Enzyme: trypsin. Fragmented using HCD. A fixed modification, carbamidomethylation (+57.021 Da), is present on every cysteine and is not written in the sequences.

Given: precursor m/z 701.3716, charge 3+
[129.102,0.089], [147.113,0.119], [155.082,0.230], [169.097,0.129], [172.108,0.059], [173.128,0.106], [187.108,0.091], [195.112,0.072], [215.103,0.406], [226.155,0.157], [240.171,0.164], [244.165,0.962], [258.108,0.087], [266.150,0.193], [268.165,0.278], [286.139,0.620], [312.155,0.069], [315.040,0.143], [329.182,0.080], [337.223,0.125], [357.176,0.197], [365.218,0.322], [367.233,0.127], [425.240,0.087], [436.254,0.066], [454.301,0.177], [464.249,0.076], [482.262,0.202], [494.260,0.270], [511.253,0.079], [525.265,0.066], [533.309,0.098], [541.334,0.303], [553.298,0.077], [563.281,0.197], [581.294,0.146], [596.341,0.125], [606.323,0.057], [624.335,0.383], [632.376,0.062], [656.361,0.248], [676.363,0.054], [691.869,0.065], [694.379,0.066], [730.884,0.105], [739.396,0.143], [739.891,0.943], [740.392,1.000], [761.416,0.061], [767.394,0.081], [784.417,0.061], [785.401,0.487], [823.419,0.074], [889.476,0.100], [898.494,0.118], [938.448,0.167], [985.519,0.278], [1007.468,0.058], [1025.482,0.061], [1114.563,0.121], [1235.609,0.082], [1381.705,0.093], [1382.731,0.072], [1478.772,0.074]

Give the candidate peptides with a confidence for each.
1. VDAAPGIPPAVESIQ(+0.98)DSPLPK (0.99)

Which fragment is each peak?
mz,ion
129.102,y1-H2O+
147.113,y1+
155.082,int. PG
169.097,int. AP
187.108,a2+
195.112,int. PP
215.103,b2+
226.155,y2-H2O+
244.165,y2+
258.108,int. DAA
266.150,int. PPA
268.165,int. PGI
286.139,b3+
329.182,a4+
357.176,b4+
365.218,int. PGIP
454.301,y4+
494.260,int. PPAVE
511.253,b6+
533.309,int. PGIPPA
541.334,y5+
581.294,int. PPAVES
596.341,a7+
606.323,b7-H2O+
624.335,b7+
656.361,y6+
730.884,y14-H2O++
739.891,y14++
740.392,y14++ isotope
767.394,y7-H2O+
785.401,y7+
889.476,b10+
898.494,y8+
985.519,y9+
1114.563,y10+
1478.772,y14+

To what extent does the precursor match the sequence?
-0.6 ppm, based on a calculated m/z of 701.3720.

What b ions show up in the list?
b2, b3, b4, b6, b7 and b10.

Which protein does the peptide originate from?
Tubulin-specific chaperone C (TBCC, Q15814), residues 152 to 172.

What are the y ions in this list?
y1, y2, y4, y5, y6, y7, y8, y9, y10 and y14.